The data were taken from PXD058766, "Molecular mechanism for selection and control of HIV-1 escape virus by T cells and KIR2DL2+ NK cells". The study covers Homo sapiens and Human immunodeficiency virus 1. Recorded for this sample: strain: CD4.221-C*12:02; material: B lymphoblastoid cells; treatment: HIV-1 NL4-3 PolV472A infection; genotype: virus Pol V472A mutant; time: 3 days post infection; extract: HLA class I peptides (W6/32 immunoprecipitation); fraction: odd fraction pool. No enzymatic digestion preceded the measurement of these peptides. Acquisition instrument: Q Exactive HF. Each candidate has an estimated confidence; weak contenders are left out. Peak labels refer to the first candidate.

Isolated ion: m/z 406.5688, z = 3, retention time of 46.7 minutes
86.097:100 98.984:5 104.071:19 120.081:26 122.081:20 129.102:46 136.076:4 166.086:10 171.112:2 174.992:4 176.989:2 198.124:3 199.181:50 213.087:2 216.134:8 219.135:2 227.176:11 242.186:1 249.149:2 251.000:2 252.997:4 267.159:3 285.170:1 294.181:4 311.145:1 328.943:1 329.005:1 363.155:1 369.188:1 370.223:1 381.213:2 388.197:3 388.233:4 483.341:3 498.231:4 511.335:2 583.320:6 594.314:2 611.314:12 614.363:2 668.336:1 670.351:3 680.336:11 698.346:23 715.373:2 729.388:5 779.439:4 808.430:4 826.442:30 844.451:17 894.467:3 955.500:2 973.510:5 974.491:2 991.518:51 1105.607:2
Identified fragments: 86.097 immonium L/I; 991.518 y8; 199.181 a2; 120.081 immonium F; 698.346 internal PDRELS; 611.314 internal PDREL; 227.176 b2; 166.086 y1; 216.134 internal SK; 973.510 y8-H2O; 779.439 y6; 294.181 y2; 498.231 internal PDRE; 198.124 internal SK-H2O; 894.467 y7; 381.213 y3; 974.491 y8-NH3; 213.087 internal PD; 369.188 internal PDR
What it could be:
1) ILPDRELSKF (prob. 0.99)
PTMs: none
Explained intensity: 59%
Taxon: Homo sapiens
Measured neutral mass: 1216.685 Da
Residues the ladder does not order: R5-L7